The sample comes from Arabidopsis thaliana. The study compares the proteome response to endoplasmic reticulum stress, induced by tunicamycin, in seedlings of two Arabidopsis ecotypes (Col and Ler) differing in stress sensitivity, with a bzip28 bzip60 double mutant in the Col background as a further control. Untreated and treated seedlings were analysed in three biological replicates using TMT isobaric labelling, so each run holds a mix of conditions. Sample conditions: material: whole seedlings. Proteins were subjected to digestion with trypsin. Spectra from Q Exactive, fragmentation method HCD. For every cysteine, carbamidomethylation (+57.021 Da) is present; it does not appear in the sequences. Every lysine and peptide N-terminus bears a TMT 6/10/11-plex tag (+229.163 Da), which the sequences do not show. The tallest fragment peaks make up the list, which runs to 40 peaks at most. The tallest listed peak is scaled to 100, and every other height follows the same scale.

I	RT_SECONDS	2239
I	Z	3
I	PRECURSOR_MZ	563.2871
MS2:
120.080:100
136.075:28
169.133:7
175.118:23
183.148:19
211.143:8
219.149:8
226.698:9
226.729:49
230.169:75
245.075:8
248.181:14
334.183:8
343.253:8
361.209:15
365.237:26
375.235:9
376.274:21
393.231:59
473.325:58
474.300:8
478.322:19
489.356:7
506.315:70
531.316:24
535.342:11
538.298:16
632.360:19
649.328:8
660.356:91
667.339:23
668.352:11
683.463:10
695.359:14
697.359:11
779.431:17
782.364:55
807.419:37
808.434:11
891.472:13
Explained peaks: {"175.118": "y1+ +R", "375.235": "y3+ +TV", "538.298": "y4+ +Y", "667.339": "y5+ +E", "782.364": "y6+ +D", "361.209": "b1+ +M", "474.300": "b2+ +L", "531.316": "b3+ +G", "660.356": "b4+ +E", "807.419": "b5+ +F", "649.328": "y5-H2O+", "632.360": "a4+", "779.431": "a5+", "245.075": "int(DE)", "120.080": "immonium F", "136.075": "immonium Y", "230.169": "tag ion", "668.352": "y5+ 13C", "808.434": "b5+ 13C"}
Best match: MLGEFVDEYTVR (prob. 0.99)
Modified residues: only the fixed ones
Theoretical neutral mass: 1686.8490 Da
Error: -5.6 ppm
Intensity explained: 56%
Cleavages seen: 10 of 11
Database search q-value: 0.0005
Observed mass: 1686.839 Da
Specificity: one end was not made by the enzyme
Order not shown by the fragments: T10-V11